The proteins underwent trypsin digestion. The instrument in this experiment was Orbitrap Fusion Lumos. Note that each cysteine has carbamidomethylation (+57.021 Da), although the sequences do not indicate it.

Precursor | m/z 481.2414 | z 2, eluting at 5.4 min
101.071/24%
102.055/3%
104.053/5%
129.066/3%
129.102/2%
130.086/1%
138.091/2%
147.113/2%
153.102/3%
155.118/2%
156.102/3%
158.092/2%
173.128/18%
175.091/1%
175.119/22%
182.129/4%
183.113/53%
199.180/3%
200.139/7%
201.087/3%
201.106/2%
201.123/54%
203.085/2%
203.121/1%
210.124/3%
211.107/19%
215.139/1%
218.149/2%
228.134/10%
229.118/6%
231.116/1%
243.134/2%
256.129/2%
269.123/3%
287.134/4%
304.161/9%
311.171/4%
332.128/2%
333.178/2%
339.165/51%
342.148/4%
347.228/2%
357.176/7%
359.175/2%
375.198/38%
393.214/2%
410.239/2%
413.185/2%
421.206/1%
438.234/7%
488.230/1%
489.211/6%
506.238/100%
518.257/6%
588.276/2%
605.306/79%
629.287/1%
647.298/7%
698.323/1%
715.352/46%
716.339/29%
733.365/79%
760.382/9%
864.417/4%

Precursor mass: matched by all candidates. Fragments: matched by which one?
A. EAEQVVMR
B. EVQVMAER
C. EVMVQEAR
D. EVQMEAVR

EVQVMAER, choice B.

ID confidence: 0.99
Peak identities: 506.238 [y4], 605.306 [y5], 733.365 [y6], 201.123 [a2], 339.165 [b3-H2O], 715.352 [y6-H2O], 375.198 [y3], 716.339 [y6-NH3], 101.071 [Imm-Q], 175.119 [y1], 211.107 [b2-H2O], 228.134 [internal VQ], 304.161 [y2], 357.176 [b3], 200.139 [internal VQ-CO], 438.234 [b4-H2O], 229.118 [b2], 489.211 [y4-NH3], 104.053 [Imm-M], 287.134 [y2-NH3], 102.055 [a1], 201.087 [internal AE], 359.175 [internal QVM], 158.092 [y1-NH3], 203.085 [internal MA], 588.276 [y5-NH3], 332.128 [internal MAE], 175.091 [internal MA-CO], 203.121 [internal VM-CO], 488.230 [y4-H2O], 231.116 [internal VM]